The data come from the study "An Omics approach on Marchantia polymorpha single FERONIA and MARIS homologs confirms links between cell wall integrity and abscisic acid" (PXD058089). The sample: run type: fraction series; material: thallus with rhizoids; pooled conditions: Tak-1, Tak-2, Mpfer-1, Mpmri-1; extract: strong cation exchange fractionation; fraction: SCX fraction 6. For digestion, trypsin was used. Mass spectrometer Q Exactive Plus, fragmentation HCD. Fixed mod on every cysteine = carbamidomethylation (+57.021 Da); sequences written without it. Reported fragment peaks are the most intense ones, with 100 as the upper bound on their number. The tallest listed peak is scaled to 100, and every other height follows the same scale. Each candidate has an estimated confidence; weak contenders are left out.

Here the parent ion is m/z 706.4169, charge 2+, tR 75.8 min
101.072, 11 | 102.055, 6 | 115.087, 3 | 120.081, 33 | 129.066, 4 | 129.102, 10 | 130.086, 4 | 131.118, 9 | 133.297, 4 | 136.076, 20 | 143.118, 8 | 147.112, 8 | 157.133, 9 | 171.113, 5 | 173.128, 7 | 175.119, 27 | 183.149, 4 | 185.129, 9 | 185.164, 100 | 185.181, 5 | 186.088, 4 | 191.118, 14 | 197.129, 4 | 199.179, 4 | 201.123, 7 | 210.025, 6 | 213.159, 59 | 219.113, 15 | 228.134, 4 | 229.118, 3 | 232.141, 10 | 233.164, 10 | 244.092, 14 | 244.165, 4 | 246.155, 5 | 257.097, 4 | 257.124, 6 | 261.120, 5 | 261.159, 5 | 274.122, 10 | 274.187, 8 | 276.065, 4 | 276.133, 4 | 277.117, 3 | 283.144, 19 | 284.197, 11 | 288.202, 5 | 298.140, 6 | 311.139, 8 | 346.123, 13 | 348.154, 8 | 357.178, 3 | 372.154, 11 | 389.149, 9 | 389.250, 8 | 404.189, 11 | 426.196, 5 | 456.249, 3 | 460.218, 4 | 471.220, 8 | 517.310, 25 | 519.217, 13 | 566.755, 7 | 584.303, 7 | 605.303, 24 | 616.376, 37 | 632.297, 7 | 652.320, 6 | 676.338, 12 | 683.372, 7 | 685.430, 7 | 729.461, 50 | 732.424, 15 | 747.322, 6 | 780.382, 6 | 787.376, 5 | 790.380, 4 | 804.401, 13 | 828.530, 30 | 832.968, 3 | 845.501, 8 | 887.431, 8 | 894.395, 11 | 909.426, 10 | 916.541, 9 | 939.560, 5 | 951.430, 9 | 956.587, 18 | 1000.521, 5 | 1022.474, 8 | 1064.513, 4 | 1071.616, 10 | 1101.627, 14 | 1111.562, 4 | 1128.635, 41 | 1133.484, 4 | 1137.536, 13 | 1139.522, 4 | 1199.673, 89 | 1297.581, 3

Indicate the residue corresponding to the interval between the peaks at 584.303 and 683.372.
The gap equals 99.069 and corresponds to valine (V), which has a residue mass of 99.068.

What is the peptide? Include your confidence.
VIAGDQVLVQTIR, 99%

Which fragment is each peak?
175.12: y1, 288.20: y2, 389.25: y3, 517.31: y4, 616.38: y5, 729.46: y6, 828.53: y7, 956.59: y8, 1071.62: y9, 1128.64: y10, 1199.67: y11, 213.16: b2, 284.20: b3, 456.25: b5, 584.30: b6, 683.37: b7, 939.56: y8-17, 185.16: a2, 129.07: AG internal, 157.13: IA-28 internal, 185.13: IA internal, 228.13: QV internal, 244.09: DQ internal, 357.18: IAGD internal, 372.15: AGDQ internal, 101.07: Q immonium
Probable second peptide in the scan: AFELM[Oxidation]QAPFGER, charge 2, m/z 706.34; its peaks: 219.11: b2, 348.15: b3, 605.30: y5, 676.34: y6, 804.40: y7, 951.43: y8, 1064.51: y9